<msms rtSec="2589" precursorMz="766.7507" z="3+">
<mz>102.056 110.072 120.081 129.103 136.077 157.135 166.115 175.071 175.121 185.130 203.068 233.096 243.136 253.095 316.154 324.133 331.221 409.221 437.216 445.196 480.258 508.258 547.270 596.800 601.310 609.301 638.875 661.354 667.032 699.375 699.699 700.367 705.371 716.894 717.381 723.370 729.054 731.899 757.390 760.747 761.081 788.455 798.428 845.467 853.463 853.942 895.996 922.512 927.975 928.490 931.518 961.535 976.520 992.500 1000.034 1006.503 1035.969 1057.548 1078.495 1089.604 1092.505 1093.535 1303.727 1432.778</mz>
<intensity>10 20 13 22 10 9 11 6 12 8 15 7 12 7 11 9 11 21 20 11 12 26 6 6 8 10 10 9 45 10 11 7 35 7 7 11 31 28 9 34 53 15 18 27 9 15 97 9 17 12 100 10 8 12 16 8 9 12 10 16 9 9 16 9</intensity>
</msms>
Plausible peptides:
* IADHATNIGEAVIYLVTGERR (confidence 0.99)
Modifications: none | Chemical formula: C100H164N30O32 | Calculated monoisotopic mass: 2297.2128 Da | Error: +7.6 ppm | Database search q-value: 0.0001 | Measured neutral mass: 2297.230 Da | Residues whose order the peaks leave open: G9-E10, I13-E19
Fragment matches:
immonium E: 102.056
immonium H: 110.072
immonium Y: 136.077
a2+: 157.135
y2++: 166.115
y1+: 175.121
b2+: 185.130
internal-DH: 253.095
internal-ADH: 324.133
y2+: 331.221
a4+: 409.221
b4+: 437.216
a5+: 480.258
b5+: 508.258
b11++: 547.270
b12++: 596.800
y5-NH3+: 601.310
b6+: 609.301
y11++: 638.875
y18+++: 667.032
y6-NH3+: 700.367
y19+++: 705.371
y20+++: 729.054
y13++: 731.899
prec-H2O+++: 760.747
prec-NH3+++: 761.081
y14++: 788.455
y15++: 845.467
y16++: 895.996
y17-H2O++: 922.512
y17++: 931.518
y8-NH3+: 976.520
y18++: 1000.034
y19++: 1057.548
y9-NH3+: 1089.604
b11+: 1093.535
Apparently also in the isolation window: SDLEMQYETLQEELMALKK/3 at m/z 767.04, with b2+ 203.068, b3+ 316.154, b4+ 445.196, y11+ 1303.727, y12+ 1432.778

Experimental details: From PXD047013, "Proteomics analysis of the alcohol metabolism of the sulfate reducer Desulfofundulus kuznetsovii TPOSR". Biological source: Desulfofundulus sp. TPOSR. Recorded for this sample: strain: TPOSR (DSM 110707); genome: GCF_011393055.1; material: cells; treatment: lactate (20 mM) as electron donor; time: mid-exponential phase. The proteins had been digested by trypsin. Which instrument and fragmentation? Orbitrap Exploris 480 and HCD.